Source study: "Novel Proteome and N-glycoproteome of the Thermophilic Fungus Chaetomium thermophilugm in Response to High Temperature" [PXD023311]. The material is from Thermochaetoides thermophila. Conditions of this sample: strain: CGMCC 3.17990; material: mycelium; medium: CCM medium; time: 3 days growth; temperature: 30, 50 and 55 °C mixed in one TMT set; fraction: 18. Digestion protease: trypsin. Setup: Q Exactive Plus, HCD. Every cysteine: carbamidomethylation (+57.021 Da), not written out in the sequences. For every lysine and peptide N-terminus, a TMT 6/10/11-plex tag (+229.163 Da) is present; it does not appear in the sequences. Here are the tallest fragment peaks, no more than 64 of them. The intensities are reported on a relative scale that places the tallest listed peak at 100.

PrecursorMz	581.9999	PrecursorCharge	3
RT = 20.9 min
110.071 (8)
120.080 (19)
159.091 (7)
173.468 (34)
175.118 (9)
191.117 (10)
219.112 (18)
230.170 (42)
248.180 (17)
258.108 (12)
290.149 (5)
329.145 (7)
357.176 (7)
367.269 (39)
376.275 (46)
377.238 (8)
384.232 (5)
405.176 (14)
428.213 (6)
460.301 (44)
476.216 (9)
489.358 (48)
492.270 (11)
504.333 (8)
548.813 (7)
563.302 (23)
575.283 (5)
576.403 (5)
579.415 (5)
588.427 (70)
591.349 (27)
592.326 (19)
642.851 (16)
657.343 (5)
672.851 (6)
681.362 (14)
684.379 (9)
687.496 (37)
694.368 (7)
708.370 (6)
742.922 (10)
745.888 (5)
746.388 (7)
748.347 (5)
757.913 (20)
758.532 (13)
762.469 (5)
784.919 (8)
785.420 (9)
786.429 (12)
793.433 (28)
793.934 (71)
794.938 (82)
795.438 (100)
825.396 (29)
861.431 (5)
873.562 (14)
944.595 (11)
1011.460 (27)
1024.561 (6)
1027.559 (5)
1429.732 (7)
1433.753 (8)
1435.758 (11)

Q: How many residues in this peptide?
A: Number of residues: 9.

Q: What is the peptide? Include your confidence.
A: FADFDADKK
How sure: 98%

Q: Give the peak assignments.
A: 376.275 -> y1 +K, 367.269 -> y2 2+ +K, 460.301 -> y4 2+ +AD, 591.349 -> y6 2+ +FD, 684.379 -> y8 2+ +AD, 377.238 -> b1 +F, 563.302 -> b3 +AD, 825.396 -> b5 +FD, 1011.460 -> b7 +AD, 120.080 -> imm F, 230.170 -> intact tag

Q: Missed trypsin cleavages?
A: The enzyme failed to cut after K8, giving a count of 1.

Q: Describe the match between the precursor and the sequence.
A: Using the theoretical m/z of 582.0010, one obtains an error of -1.9 ppm.

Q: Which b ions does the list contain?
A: b1, b3, b5 and b7.